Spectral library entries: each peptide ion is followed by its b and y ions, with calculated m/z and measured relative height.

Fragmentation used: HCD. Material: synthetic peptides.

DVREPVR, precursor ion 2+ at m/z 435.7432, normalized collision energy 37
> [175.1190, 8100] (y1)
> [215.1026, 700] (b2)
> [328.6956, 600] (y5^2)
> [371.2037, 400] (b3)
> [371.2401, 2700] (y3)
> [378.2298, 9999] (y6^2)
> [500.2827, 1300] (y4)
> [597.2991, 800] (b5)
> [696.3675, 400] (b6)

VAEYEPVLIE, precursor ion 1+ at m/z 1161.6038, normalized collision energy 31
> [148.0604, 400] (y1)
> [171.1128, 2199] (b2)
> [261.1445, 1000] (y2)
> [300.1554, 4399] (b3)
> [374.2286, 2099] (y3)
> [463.2187, 2400] (b4)
> [473.2970, 300] (y4)
> [570.3497, 9999] (y5)
> [592.2613, 3601] (b5)
> [689.3141, 2700] (b6)
> [699.3923, 300] (y6)
> [788.3825, 2500] (b7)
> [901.4666, 2500] (b8)
> [1014.5506, 600] (b9)

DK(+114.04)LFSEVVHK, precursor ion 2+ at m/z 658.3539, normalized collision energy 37
> [147.1128, 2199] (y1)
> [284.1717, 9999] (y2)
> [358.1721, 2400] (b2)
> [383.2401, 3899] (y3)
> [471.2562, 2900] (b3)
> [482.3085, 1100] (y4)
> [611.3511, 700] (y5)
> [698.3832, 3100] (y6)
> [834.3992, 400] (b6)
> [845.4516, 6899] (y7)
> [933.4677, 400] (b7)
> [958.5356, 4499] (y8)

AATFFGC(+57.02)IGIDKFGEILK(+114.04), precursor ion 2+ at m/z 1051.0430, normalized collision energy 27
> [143.0815, 200] (b2)
> [244.1292, 1700] (b3)
> [261.1557, 9999] (y1)
> [374.2398, 8500] (y2)
> [391.1976, 1000] (b4)
> [487.3239, 2099] (y3)
> [538.2660, 1200] (b5)
> [595.2875, 400] (b6)
> [616.3665, 300] (y4)
> [673.3879, 1000] (y5)
> [753.9029, 300] (y12^2)
> [755.3181, 900] (b7)
> [782.4136, 300] (y13^2)
> [807.8847, 900] (b15^2)
> [820.4564, 1300] (y6)
> [855.9478, 1400] (y14^2)
> [864.4267, 600] (b16^2)
> [868.4022, 1200] (b8)
> [920.9688, 400] (b17^2)
> [925.4236, 600] (b9)
> [929.4820, 1300] (y15^2)
> [948.5513, 1600] (y7)
> [980.0059, 700] (y16^2)
> [1038.5077, 1000] (b10)
> [1063.5782, 2800] (y8)
> [1176.6624, 1500] (y9)
> [1233.6837, 7099] (y10)
> [1346.7678, 1700] (y11)
> [1428.6980, 700] (b13)
> [1485.7195, 500] (b14)
> [1506.7985, 1100] (y12)
> [1563.8199, 3300] (y13)
> [1614.7621, 1200] (b15)
> [1710.8883, 1400] (y14)
> [1727.8462, 1200] (b16)
> [1840.9302, 1000] (b17)

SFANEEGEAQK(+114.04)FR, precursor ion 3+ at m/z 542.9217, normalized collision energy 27
> [175.1190, 1700] (y1)
> [235.1077, 6699] (b2)
> [282.6663, 200] (y3^2)
> [306.1448, 1100] (b3)
> [322.1874, 3899] (y2)
> [346.6956, 300] (y4^2)
> [382.2141, 1300] (y5^2)
> [420.1878, 300] (b4)
> [446.7354, 300] (y6^2)
> [475.2462, 900] (y7^2)
> [539.7675, 1300] (y8^2)
> [549.2303, 500] (b5)
> [564.3253, 4699] (y3)
> [604.2888, 2099] (y9^2)
> [653.2889, 500] (b11^2)
> [661.3102, 2900] (y10^2)
> [678.2729, 300] (b6)
> [692.3839, 5000] (y4)
> [696.8287, 9999] (y11^2)
> [735.2944, 200] (b7)
> [763.4210, 5600] (y5)
> [770.3630, 400] (y12^2)
> [864.3370, 400] (b8)
> [892.4636, 1400] (y6)
> [949.4850, 6098] (y7)
> [1078.5276, 2900] (y8)
> [1207.5702, 1000] (y9)

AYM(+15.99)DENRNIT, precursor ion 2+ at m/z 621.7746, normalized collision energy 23
> [120.0655, 500] (y1)
> [233.1496, 700] (y2)
> [235.1077, 1000] (b2)
> [382.1431, 1000] (b3)
> [431.2067, 400] (y7^2)
> [503.2936, 400] (y4)
> [504.7244, 2300] (y8^2)
> [505.7035, 4899] (b8^2)
> [562.2455, 9999] (b9^2)
> [586.2560, 900] (y9^2)
> [617.3365, 1000] (y5)
> [626.2126, 400] (b5)
> [740.2556, 200] (b6)
> [746.3792, 600] (y6)
> [861.4061, 3100] (y7)
> [896.3567, 700] (b7)
> [1008.4415, 3000] (y8)
> [1010.3996, 3798] (b8)
> [1123.4836, 700] (b9)

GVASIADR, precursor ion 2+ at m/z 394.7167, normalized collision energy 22
> [157.0972, 5297] (b2)
> [175.1190, 600] (y1)
> [228.1343, 1600] (b3)
> [237.6372, 400] (y4^2)
> [281.1532, 200] (y5^2)
> [290.1459, 300] (y2)
> [315.1663, 500] (b4)
> [316.6718, 1000] (y6^2)
> [361.1830, 3100] (y3)
> [474.2671, 2400] (y4)
> [561.2991, 4799] (y5)
> [632.3362, 9999] (y6)

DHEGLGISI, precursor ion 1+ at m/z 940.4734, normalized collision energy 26
> [253.0931, 1500] (b2)
> [382.1357, 2700] (b3)
> [439.1572, 1700] (b4)
> [552.2413, 4299] (b5)
> [559.3450, 600] (y6)
> [609.2627, 4799] (b6)
> [688.3876, 600] (y7)
> [722.3468, 9999] (b7)
> [809.3788, 2800] (b8)
> [825.4465, 700] (y8)